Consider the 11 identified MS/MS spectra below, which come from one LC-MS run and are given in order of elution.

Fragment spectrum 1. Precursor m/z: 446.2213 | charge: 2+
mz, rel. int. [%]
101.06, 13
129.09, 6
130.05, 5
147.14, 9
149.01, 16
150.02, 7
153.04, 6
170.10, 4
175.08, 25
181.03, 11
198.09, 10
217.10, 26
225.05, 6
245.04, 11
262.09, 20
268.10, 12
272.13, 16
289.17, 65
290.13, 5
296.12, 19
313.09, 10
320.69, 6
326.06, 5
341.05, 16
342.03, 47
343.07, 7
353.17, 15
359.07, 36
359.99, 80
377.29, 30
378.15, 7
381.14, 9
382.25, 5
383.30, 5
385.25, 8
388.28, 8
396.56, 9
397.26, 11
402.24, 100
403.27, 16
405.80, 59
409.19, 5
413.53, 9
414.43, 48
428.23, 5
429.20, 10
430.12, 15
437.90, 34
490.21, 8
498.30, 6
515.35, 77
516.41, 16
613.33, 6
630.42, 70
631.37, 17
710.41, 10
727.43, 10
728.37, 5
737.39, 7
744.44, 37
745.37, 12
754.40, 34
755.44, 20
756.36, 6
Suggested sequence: M(+15.99)NDLLNR
Probability: 0.99
Runners-up: nothing close
Modified residues: oxidation on M1 | Theoretical neutral mass: 890.4280 Da | Order not fixed by the main ion series: none
Annotated peaks: 175.08: y1, 245.04: b2-NH3, 262.09: b2, 272.13: y2-NH3, 289.17: y2, 359.07: b3-H2O, 385.25: y3-NH3, 402.24: y3, 403.27: y3 isotope, 490.21: b4, 498.30: y4-NH3, 515.35: y4, 516.41: y4 isotope, 613.33: y5-NH3, 630.42: y5, 631.37: y5 isotope, 727.43: y6-NH3, 728.37: y6-NH3 isotope, 744.44: y6, 745.37: y6 isotope

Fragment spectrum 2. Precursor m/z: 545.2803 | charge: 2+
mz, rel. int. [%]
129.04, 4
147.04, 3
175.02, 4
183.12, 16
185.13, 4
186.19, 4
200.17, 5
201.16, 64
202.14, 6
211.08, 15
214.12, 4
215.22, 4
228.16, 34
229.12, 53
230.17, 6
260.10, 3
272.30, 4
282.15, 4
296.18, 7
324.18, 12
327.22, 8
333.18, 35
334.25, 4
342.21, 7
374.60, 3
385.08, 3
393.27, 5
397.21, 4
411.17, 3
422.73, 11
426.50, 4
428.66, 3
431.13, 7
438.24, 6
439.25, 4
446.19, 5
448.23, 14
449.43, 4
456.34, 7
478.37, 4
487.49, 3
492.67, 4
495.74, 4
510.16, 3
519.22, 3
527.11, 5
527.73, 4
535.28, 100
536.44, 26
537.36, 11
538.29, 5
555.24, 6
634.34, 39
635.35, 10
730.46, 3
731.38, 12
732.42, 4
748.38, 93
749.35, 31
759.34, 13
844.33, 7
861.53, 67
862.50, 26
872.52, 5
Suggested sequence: EVINVSDGTR
Probability: 0.99
Runners-up: nothing close
Modified residues: none | Theoretical neutral mass: 1088.5462 Da | Order not fixed by the main ion series: E1-V2, G8-R10
Annotated peaks: 201.16: a2, 211.08: b2-H2O, 229.12: b2, 324.18: b3-H2O, 333.18: y3, 342.21: b3, 438.24: b4-H2O, 448.23: y4, 449.43: y4 isotope, 456.34: b4, 535.28: y5, 555.24: b5, 634.34: y6, 635.35: y6 isotope, 730.46: y7-H2O, 731.38: y7-NH3, 732.42: y7-NH3 isotope, 748.38: y7, 749.35: y7 isotope, 861.53: y8, 862.50: y8 isotope

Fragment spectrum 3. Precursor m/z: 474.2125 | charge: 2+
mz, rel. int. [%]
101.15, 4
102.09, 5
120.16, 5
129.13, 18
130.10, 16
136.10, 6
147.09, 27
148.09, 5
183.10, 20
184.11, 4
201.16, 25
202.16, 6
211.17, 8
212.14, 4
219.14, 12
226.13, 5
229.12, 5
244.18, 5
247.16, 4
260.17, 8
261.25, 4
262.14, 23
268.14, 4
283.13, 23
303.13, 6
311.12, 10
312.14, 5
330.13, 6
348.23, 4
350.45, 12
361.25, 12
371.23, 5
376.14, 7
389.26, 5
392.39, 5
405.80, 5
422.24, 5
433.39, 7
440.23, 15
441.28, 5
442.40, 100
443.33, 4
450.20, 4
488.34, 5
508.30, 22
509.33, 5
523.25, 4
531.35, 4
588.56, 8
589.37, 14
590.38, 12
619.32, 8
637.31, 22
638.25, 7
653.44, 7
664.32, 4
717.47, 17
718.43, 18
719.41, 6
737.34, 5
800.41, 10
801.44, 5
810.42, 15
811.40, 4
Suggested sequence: M(+15.99)YEFVDK
Probability: 0.99
Runners-up: nothing close
Modified residues: oxidation on M1 | Theoretical neutral mass: 946.4106 Da | Order not fixed by the main ion series: none
Annotated peaks: 129.13: y1-H2O, 136.10: imm Y, 147.09: y1, 244.18: y2-H2O, 262.14: y2, 283.13: a2, 311.12: b2, 361.25: y3, 422.24: b3-H2O, 440.23: b3, 441.28: b3 isotope, 508.30: y4, 509.33: y4 isotope, 619.32: y5-H2O, 637.31: y5, 638.25: y5 isotope, 800.41: y6

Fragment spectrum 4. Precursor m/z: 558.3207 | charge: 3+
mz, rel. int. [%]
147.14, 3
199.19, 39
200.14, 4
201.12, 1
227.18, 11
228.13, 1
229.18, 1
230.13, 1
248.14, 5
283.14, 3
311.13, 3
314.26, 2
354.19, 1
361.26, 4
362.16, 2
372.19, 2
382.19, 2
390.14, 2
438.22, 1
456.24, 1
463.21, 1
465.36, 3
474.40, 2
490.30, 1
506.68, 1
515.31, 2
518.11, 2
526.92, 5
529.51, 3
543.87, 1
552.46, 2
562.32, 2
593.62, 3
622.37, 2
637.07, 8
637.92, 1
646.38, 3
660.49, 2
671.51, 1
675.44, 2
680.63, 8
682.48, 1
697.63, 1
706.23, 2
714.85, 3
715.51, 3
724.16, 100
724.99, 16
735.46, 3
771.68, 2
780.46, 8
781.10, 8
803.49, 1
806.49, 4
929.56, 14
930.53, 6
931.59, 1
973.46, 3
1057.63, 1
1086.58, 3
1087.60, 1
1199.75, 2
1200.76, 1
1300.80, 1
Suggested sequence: IISSSGAKPGDSVILTK
Probability: 0.99
Runners-up: nothing close
Modified residues: none | Theoretical neutral mass: 1671.9407 Da | Order not fixed by the main ion series: G6-A7, P9-V13
Annotated peaks: 147.14: y1, 199.19: a2, 227.18: b2, 248.14: y2, 361.26: y3, 465.36: y9++, 474.40: y4, 529.51: y10++, 552.46: precursor-H2O+++, 593.62: y12++, 637.07: y13++, 680.63: y14++, 714.85: y15-H2O++, 724.16: y15++, 780.46: y16++, 929.56: y9, 930.53: y9 isotope, 1057.63: y10, 1199.75: b13, 1200.76: b13 isotope

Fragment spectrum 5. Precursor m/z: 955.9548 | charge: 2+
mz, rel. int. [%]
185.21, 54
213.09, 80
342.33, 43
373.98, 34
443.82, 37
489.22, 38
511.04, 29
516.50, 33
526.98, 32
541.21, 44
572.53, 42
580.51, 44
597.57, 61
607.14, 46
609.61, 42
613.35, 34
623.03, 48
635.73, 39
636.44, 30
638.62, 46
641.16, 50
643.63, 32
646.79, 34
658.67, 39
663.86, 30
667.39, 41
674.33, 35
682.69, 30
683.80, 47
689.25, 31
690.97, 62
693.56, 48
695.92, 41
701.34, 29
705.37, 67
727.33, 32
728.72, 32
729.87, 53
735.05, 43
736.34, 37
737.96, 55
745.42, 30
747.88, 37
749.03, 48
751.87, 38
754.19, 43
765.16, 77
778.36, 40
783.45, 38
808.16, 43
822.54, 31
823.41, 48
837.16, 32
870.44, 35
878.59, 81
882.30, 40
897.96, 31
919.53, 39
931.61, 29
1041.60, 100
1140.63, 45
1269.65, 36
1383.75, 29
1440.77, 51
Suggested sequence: IVEEGNEVYLEM(+15.99)NVEK
Probability: 0.99
Runners-up: nothing close
Modified residues: oxidation on M12 | Theoretical neutral mass: 1909.8979 Da | Order not fixed by the main ion series: I1-V2, L10-E11, N13-K16
Annotated peaks: 185.21: a2, 213.09: b2, 342.33: b3, 489.22: y4, 636.44: y5, 870.44: b8, 878.59: y7, 1041.60: y8, 1140.63: y9, 1269.65: y10, 1383.75: y11, 1440.77: y12

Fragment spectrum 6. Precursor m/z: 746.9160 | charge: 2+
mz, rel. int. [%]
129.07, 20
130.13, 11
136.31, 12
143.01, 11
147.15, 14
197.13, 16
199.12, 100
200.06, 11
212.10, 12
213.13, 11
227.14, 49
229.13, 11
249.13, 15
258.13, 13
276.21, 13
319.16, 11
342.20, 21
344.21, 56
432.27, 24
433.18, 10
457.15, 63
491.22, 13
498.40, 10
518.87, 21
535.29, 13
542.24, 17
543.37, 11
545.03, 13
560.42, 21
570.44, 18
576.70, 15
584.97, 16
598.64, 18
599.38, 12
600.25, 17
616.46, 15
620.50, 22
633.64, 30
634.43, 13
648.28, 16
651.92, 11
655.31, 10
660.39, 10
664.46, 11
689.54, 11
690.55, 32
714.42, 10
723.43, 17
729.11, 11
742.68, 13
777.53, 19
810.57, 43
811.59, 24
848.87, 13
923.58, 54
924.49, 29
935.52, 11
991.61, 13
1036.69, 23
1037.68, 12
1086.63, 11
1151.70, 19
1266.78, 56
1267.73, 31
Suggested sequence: LIDDILSYKGVEK
Probability: 0.99
Runners-up: nothing close
Modified residues: none | Theoretical neutral mass: 1491.8185 Da | Order not fixed by the main ion series: G10-V11
Annotated peaks: 129.07: y1-H2O, 147.15: y1, 199.12: a2, 227.14: b2, 276.21: y2, 342.20: b3, 432.27: y4, 457.15: b4, 518.87: y9++, 560.42: y5, 570.44: b5, 690.55: y12++, 723.43: y6, 810.57: y7, 811.59: y7 isotope, 923.58: y8, 924.49: y8 isotope, 1036.69: y9, 1037.68: y9 isotope, 1151.70: y10, 1266.78: y11, 1267.73: y11 isotope

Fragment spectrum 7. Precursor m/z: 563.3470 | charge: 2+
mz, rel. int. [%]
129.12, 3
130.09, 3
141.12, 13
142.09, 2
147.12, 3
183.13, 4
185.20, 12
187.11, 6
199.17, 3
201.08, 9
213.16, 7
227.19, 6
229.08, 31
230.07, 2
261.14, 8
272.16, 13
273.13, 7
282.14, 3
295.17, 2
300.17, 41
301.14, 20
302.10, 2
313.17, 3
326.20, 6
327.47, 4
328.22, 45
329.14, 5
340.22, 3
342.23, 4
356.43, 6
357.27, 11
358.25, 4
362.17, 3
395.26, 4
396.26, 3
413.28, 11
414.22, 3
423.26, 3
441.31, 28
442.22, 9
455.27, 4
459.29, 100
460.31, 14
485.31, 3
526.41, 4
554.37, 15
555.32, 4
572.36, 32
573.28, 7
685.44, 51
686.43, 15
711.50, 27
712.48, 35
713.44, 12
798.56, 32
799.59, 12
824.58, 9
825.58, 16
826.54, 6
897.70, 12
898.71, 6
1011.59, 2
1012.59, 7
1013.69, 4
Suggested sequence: LDVILIPTNK
Probability: 0.99
Runners-up: nothing close
Modified residues: none | Theoretical neutral mass: 1124.6805 Da | Order not fixed by the main ion series: none
Annotated peaks: 129.12: y1-H2O, 147.12: y1, 201.08: a2, 229.08: b2, 261.14: y2, 300.17: a3, 328.22: b3, 362.17: y3, 413.28: a4, 423.26: b4-H2O, 441.31: b4, 459.29: y4, 460.31: y4 isotope, 526.41: a5, 572.36: y5, 573.28: y5 isotope, 685.44: y6, 686.43: y6 isotope, 798.56: y7, 799.59: y7 isotope, 897.70: y8, 898.71: y8 isotope, 1012.59: y9, 1013.69: y9 isotope

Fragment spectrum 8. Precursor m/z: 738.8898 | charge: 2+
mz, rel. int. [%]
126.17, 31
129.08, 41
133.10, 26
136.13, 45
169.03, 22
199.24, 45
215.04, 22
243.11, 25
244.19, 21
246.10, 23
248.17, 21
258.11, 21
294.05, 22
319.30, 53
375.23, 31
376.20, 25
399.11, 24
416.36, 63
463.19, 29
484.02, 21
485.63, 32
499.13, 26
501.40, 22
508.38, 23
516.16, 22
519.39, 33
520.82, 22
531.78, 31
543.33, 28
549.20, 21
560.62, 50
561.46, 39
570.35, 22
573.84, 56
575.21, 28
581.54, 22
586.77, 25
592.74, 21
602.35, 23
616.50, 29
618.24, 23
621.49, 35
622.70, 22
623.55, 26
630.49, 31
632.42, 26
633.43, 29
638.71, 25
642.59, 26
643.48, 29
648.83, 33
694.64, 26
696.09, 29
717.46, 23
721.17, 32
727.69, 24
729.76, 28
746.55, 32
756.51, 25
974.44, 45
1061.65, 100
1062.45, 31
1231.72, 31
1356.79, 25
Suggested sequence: MNK(+42.01)SDLINSIATK
Probability: 0.90
Runners-up: nothing close
Modified residues: acetylation on K3 | Theoretical neutral mass: 1475.7654 Da | Order not fixed by the main ion series: M1-N2, S9-I10, T12-K13
Annotated peaks: 129.08: y1-H2O, 246.10: b2, 248.17: y2, 319.30: y3, 416.36: b3, 501.40: y5-H2O, 519.39: y5, 531.78: y10++, 616.50: y11++, 618.24: b5, 633.43: y6, 729.76: precursor-H2O++, 746.55: y7, 974.44: y9, 1061.65: y10, 1231.72: y11

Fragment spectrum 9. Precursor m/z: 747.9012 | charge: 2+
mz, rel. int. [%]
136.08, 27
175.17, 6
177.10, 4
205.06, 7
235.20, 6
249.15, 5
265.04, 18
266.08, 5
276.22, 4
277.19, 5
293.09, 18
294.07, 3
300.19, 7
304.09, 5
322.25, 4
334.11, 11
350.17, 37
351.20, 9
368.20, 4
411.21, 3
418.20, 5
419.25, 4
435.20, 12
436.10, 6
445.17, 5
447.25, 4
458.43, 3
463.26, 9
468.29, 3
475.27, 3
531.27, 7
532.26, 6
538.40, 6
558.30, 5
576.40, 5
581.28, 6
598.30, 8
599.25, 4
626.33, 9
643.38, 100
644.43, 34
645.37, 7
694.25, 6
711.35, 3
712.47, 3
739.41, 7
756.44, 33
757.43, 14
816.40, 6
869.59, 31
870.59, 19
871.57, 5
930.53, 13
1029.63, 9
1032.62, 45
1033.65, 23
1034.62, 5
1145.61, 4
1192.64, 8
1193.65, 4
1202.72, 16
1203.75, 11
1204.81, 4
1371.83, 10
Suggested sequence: YEGLYLLPAAQTR
Probability: 0.99
Runners-up: nothing close
Modified residues: none | Theoretical neutral mass: 1493.7878 Da | Order not fixed by the main ion series: Y1-E2, P8-A9, A10-Q11
Annotated peaks: 175.17: y1, 265.04: a2, 276.22: y2, 293.09: b2, 350.17: b3, 351.20: b3 isotope, 435.20: a4 or y8++, 445.17: b4-H2O, 463.26: b4, 475.27: y4, 598.30: a5, 626.33: b5, 643.38: y6, 644.43: y6 isotope, 756.44: y7, 757.43: y7 isotope, 869.59: y8, 870.59: y8 isotope, 1032.62: y9, 1033.65: y9 isotope, 1145.61: y10, 1202.72: y11, 1203.75: y11 isotope

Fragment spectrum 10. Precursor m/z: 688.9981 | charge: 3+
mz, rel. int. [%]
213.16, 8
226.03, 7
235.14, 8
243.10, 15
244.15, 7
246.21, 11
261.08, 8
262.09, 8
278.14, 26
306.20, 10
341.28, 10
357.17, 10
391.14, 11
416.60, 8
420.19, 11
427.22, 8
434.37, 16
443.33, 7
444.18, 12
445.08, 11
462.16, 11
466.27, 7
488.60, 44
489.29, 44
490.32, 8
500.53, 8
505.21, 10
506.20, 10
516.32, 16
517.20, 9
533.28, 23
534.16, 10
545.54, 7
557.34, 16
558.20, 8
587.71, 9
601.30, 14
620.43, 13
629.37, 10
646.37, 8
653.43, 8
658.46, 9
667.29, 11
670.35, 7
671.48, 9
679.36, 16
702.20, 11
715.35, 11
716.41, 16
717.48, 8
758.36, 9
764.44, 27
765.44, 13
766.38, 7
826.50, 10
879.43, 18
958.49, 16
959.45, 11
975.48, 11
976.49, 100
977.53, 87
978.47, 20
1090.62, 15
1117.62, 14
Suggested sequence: AAYNLLSNQNPDGSWGMVK
Probability: 0.99
Runners-up: nothing close
Modified residues: none | Theoretical neutral mass: 2063.9735 Da | Order not fixed by the main ion series: A1-Y3, S7-Q9, G13-S14, G16-M17, V18-K19
Annotated peaks: 246.21: y2, 278.14: a3, 306.20: b3, 420.19: b4, 434.37: y4, 488.60: b9++ or y9++, 516.32: b5-NH3, 533.28: b5, 534.16: b5 isotope, 545.54: b10++, 620.43: y5, 629.37: b6-NH3, 646.37: b6, 716.41: b7-NH3, 717.48: b7-NH3 isotope, 764.44: y7, 765.44: y7 isotope, 879.43: y8, 958.49: y9-H2O or b9-NH3, 975.48: b9, 976.49: y9, 1090.62: y10

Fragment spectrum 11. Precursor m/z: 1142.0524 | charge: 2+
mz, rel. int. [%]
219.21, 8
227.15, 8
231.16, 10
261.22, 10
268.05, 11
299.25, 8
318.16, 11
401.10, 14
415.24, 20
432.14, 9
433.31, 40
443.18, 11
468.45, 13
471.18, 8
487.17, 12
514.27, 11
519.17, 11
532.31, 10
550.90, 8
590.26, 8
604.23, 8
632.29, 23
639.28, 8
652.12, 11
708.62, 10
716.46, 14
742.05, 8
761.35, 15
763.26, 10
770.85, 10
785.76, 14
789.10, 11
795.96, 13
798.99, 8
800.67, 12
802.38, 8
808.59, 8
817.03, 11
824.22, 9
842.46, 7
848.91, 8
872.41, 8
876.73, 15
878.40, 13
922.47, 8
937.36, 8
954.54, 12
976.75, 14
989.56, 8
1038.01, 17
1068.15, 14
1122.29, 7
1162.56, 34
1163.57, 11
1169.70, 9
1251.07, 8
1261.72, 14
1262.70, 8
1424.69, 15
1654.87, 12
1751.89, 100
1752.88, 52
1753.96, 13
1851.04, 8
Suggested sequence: ATIM(+15.99)VPTEYVGNIMDLSQER
Probability: 0.99
Runners-up: nothing close
Modified residues: oxidation on M4 | Theoretical neutral mass: 2282.0923 Da | Order not fixed by the main ion series: A1-M4, T7-E8, G11-I13, M14-D15, Q18-R20
Annotated peaks: 268.05: b3-H2O, 415.24: b4-H2O or y3-NH3, 432.14: y3, 433.31: b4, 514.27: b5-H2O, 519.17: y4, 532.31: b5, 632.29: y5, 842.46: b8-NH3, 876.73: y15++, 878.40: y7, 1162.56: y10, 1163.57: y10 isotope, 1261.72: y11, 1262.70: y11 isotope, 1424.69: y12, 1654.87: y14, 1751.89: y15, 1752.88: y15 isotope, 1851.04: y16

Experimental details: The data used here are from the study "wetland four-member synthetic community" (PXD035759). Sample conditions: organism: Ruminiclostridium cellulolyticum + Desulfovibrio vulgaris + Methanospirillum hungatei + Methanosaeta concilii; strain: H10 + Hildenborough + JF-1 + GP6; material: cells (quad-culture cell pellet); medium: modified VM medium with 10 g/L cellulose. The digestion used trypsin. Data were collected with HCD fragmentation on LTQ Orbitrap Elite. Fragment tolerance: 0.5 m/z.